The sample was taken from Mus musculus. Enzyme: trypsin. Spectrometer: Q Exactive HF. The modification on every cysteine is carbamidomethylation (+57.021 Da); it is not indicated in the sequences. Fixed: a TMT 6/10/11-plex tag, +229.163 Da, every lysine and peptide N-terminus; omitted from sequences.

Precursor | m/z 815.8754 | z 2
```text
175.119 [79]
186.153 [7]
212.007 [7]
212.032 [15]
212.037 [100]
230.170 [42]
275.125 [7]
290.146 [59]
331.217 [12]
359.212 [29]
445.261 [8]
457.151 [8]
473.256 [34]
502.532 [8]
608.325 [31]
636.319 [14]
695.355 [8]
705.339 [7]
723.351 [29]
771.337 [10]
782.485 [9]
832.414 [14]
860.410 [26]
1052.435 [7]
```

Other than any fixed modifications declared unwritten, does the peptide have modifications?
No, none.

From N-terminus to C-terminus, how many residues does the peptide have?
It contains 11 residues.

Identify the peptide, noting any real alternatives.
ENYSHHTQDDR (confidence 0.99)

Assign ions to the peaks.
[(175.119, "y1+"), (230.170, "cleaved tag"), (275.125, "internal HH"), (290.146, "y2+"), (331.217, "a1+"), (359.212, "b1+"), (445.261, "a2+"), (473.256, "b2+"), (608.325, "a3+"), (636.319, "b3+"), (695.355, "a4+"), (705.339, "b4-H2O+"), (723.351, "b4+"), (771.337, "y6+"), (832.414, "a5+"), (860.410, "b5+")]